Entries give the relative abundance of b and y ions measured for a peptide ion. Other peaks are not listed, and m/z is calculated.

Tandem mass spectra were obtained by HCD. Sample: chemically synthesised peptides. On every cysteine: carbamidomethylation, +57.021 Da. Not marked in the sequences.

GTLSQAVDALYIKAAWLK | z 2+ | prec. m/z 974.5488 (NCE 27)
147.113 0.18 [y1],
260.197 0.24 [y2],
272.160 0.10 [b3],
359.193 0.13 [b4],
446.276 0.23 [y3],
487.251 0.16 [b5],
517.313 0.12 [y4],
558.288 0.21 [b6],
588.350 0.31 [y5],
657.357 0.18 [b7],
716.445 0.24 [y6],
772.384 0.11 [b8],
795.456 0.18 [y14(2+)],
829.529 0.29 [y7],
838.972 0.40 [y15(2+)],
895.514 0.09 [y16(2+)],
901.496 0.10 [b17(2+)],
956.505 0.15 [b10],
992.593 0.43 [y8],
1105.677 0.32 [y9],
1119.568 0.08 [b11],
1176.714 0.41 [y10],
1232.652 0.07 [b12],
1291.741 1.00 [y11],
1390.809 0.56 [y12],
1461.846 0.46 [y13],
1502.821 0.09 [b15],
1676.937 0.12 [y15],
1688.901 0.09 [b16]

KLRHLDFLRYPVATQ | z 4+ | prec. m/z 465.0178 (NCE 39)
147.076 1.00 [y1],
242.186 0.05 [b2],
248.124 0.10 [y2],
268.177 0.09 [b4(2+)],
324.719 0.10 [b5(2+)],
382.232 0.20 [b6(2+)],
393.908 0.73 [b9(3+)],
398.287 0.12 [b3],
448.263 0.64 [b10(3+)],
455.767 0.08 [b7(2+)],
480.614 0.47 [b11(3+)],
512.309 0.04 [b8(2+)],
513.637 0.10 [b12(3+)],
535.346 0.08 [b4],
537.316 0.04 [b13(3+)],
590.359 0.72 [b9(2+)],
671.891 0.48 [b10(2+)],
720.417 0.17 [b11(2+)],
763.457 0.26 [b6],
769.951 0.43 [b12(2+)],
805.470 0.17 [b13(2+)]

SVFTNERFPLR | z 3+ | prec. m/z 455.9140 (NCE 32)
175.119 0.09 [y1],
187.108 0.07 [b2],
288.203 0.01 [y2],
344.716 0.03 [y5(2+)],
385.256 0.03 [y3],
409.238 0.01 [y6(2+)],
466.259 0.04 [y7(2+)],
516.783 0.16 [y8(2+)],
532.324 0.03 [y4],
590.317 1.00 [y9(2+)],
639.851 0.03 [y10(2+)]

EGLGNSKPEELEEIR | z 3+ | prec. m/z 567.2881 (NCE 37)
175.119 0.13 [y1],
187.071 0.10 [b2],
209.126 0.01 [y3(2+)],
288.203 0.24 [y2],
300.155 0.01 [b3],
417.246 0.12 [y3],
507.759 0.12 [y8(2+)],
546.288 0.25 [y4],
571.806 0.05 [y9(2+)],
615.322 0.02 [y10(2+)],
659.372 0.19 [y5],
672.344 0.01 [y11(2+)],
700.854 0.08 [y12(2+)],
757.396 0.01 [y13(2+)],
785.907 0.01 [y14(2+)],
788.415 0.16 [y6],
917.457 0.11 [y7],
1014.510 1.00 [y8],
1142.605 0.02 [y9],
1229.637 0.01 [y10]

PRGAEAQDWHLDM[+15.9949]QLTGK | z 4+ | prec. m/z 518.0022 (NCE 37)
147.113 0.43 [y1],
191.614 0.12 [b4(2+)],
204.134 0.56 [y2],
254.161 0.13 [b2],
256.135 0.28 [b5(2+)],
291.653 0.18 [b6(2+)],
305.182 0.62 [y3],
311.183 0.12 [b3],
382.220 0.58 [b4],
413.196 0.05 [b8(2+)],
418.266 0.21 [y4],
511.262 1.00 [b5],
529.769 0.16 [y9(2+)],
546.325 0.06 [y5],
582.299 0.43 [b6],
680.322 0.24 [y11(2+)],
688.821 0.16 [b12(2+)],
693.360 0.05 [y6],
762.338 0.13 [b13(2+)],
808.387 0.14 [y7],
825.385 0.08 [b8],
921.471 0.17 [y8]

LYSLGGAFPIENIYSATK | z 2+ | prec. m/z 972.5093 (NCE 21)
147.113 0.03 [y1],
248.160 0.06 [y2],
277.155 0.08 [b2],
319.198 0.03 [y3],
364.187 0.12 [b3],
406.230 0.07 [y4],
477.271 0.04 [b4],
534.292 0.08 [b5],
569.293 0.08 [y5],
662.351 0.18 [b7],
734.378 0.03 [y14(2+)],
790.920 0.12 [y15(2+)],
796.420 0.05 [y7],
809.419 0.30 [b8],
834.436 0.28 [y16(2+)],
915.967 0.27 [y17(2+)],
925.463 0.06 [y8],
1135.599 1.00 [y10],
1282.668 0.37 [y11],
1353.705 0.07 [y12],
1410.726 0.18 [y13],
1467.748 0.30 [y14],
1667.864 0.05 [y16]

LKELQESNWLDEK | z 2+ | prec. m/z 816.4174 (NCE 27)
147.113 0.22 [y1],
242.186 0.72 [b2],
276.155 0.70 [y2],
371.229 0.63 [b3],
391.182 0.57 [y3],
484.313 0.28 [b4],
504.266 0.28 [y4],
612.372 0.17 [b5],
678.843 0.06 [b11(2+)],
690.346 0.22 [y5],
741.414 0.23 [b6],
743.365 0.05 [b12(2+)],
759.875 0.53 [y12(2+)],
804.389 0.14 [y6],
828.446 0.11 [b7],
891.421 0.53 [y7],
942.489 0.10 [b8],
1020.463 0.65 [y8],
1128.568 0.17 [b9],
1148.522 0.71 [y9],
1241.652 0.20 [b10],
1261.606 0.60 [y10],
1356.679 0.47 [b11],
1390.649 1.00 [y11],
1485.722 0.13 [b12]

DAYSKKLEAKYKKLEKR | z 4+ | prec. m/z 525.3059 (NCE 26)
175.119 0.10 [y1],
187.071 0.20 [b2],
273.174 0.04 [y4(2+)],
303.214 0.11 [y2],
337.221 0.10 [y5(2+)],
350.135 0.05 [b3],
388.580 0.22 [y9(3+)],
401.269 0.02 [y6(2+)],
403.724 0.02 [b7(2+)],
431.594 0.02 [y10(3+)],
432.257 0.05 [y3],
437.167 0.02 [b4],
468.245 0.03 [b8(2+)],
469.289 0.08 [y11(3+)],
475.929 0.06 [b12(3+)],
482.801 0.06 [y7(2+)],
511.987 0.05 [y12(3+)],
518.628 0.20 [b13(3+)],
545.341 0.12 [y4],
546.848 0.04 [y8(2+)],
554.686 0.10 [y13(3+)],
556.322 0.06 [b14(3+)],
567.811 0.05 [b10(2+)],
582.367 0.13 [y9(2+)],
583.696 0.58 [y14(3+)],
599.337 0.10 [b15(3+)],
638.051 1.00 [y15(3+)],
642.035 0.09 [b16(3+)],
646.888 0.07 [y10(2+)],
649.343 0.01 [b11(2+)],
661.730 0.03 [y16(3+)],
673.436 0.03 [y5],
693.357 0.02 [b6],
703.430 0.05 [y11(2+)],
713.390 0.05 [b12(2+)],
767.477 0.04 [y12(2+)],
777.438 0.01 [b13(2+)],
935.483 0.03 [b8]

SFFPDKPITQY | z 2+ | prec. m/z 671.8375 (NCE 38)
182.081 0.22 [y1],
235.108 1.00 [b2],
310.140 0.12 [y2],
382.176 0.04 [b3],
411.187 0.16 [y3],
479.229 0.01 [b4],
481.253 0.08 [y8(2+)],
621.324 0.43 [y5],
722.351 0.01 [b6],
749.419 0.10 [y6],
819.404 0.01 [b7],
864.446 0.06 [y7],
961.499 0.24 [y8],
1108.567 0.03 [y9]

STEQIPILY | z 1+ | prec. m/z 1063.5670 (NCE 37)
182.081 0.23 [y1],
189.087 0.64 [b2],
295.165 1.00 [y2],
318.130 0.53 [b3],
408.249 0.04 [y3],
446.188 0.64 [b4],
505.302 0.30 [y4],
559.272 0.11 [b5],
656.325 0.07 [b6]

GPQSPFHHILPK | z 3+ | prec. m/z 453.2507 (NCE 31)
147.113 0.17 [y1],
155.081 0.27 [b2],
244.166 1.00 [y2],
283.140 0.05 [b3],
304.200 0.13 [y5(2+)],
357.250 0.16 [y3],
370.172 0.03 [b4],
372.729 0.11 [y6(2+)],
444.709 0.05 [b8(2+)],
446.264 0.06 [y7(2+)],
470.334 0.05 [y4],
494.790 0.35 [y8(2+)],
501.251 0.05 [b9(2+)],
538.306 0.45 [y9(2+)],
557.793 0.06 [b10(2+)],
602.335 0.07 [y10(2+)],
607.393 0.12 [y5],
614.293 0.01 [b6],
744.452 0.09 [y6],
751.352 0.01 [b7],
888.411 0.03 [b8],
891.520 0.05 [y7],
988.573 0.07 [y8],
1075.605 0.02 [y9]

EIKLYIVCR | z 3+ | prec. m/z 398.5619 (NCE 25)
168.078 0.01 [y2(2+)],
175.119 0.07 [y1],
217.613 0.09 [y3(2+)],
274.155 0.03 [y4(2+)],
335.150 0.44 [y2],
371.229 0.01 [b3],
434.218 1.00 [y3],
476.276 0.04 [y7(2+)],
484.313 0.03 [b4],
532.818 0.01 [y8(2+)],
547.302 0.20 [y4],
647.376 0.09 [b5],
710.365 0.02 [y5],
760.460 0.02 [b6],
823.449 0.01 [y6]

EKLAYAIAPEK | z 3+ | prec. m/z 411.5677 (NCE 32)
147.113 0.24 [y1],
187.108 0.08 [y3(2+)],
222.626 0.02 [y4(2+)],
258.145 0.23 [b2],
276.155 0.14 [y2],
303.168 0.02 [b5(2+)],
371.229 0.04 [b3],
373.208 1.00 [y3],
442.266 0.07 [b4],
444.245 0.62 [y4],
543.795 0.01 [b10(2+)],
557.329 0.16 [y5],
605.329 0.07 [b5],
628.366 0.09 [y6],
676.366 0.11 [b6],
789.451 0.02 [b7],
791.430 0.01 [y7],
860.488 0.01 [b8]

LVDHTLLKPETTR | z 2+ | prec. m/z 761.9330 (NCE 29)
175.119 0.20 [y1],
213.160 0.06 [b2],
377.214 0.13 [y3],
465.246 0.22 [b4],
529.814 0.11 [y9(2+)],
566.293 0.38 [b5],
598.343 0.84 [y10(2+)],
603.310 1.00 [y5],
655.857 0.80 [y11(2+)],
679.377 0.35 [b6],
705.391 0.19 [y12(2+)],
731.405 0.68 [y6],
792.461 0.39 [b7],
844.489 0.55 [y7],
920.556 0.14 [b8],
957.573 0.64 [y8],
1058.620 0.66 [y9],
1195.679 0.06 [y10],
1310.706 0.17 [y11]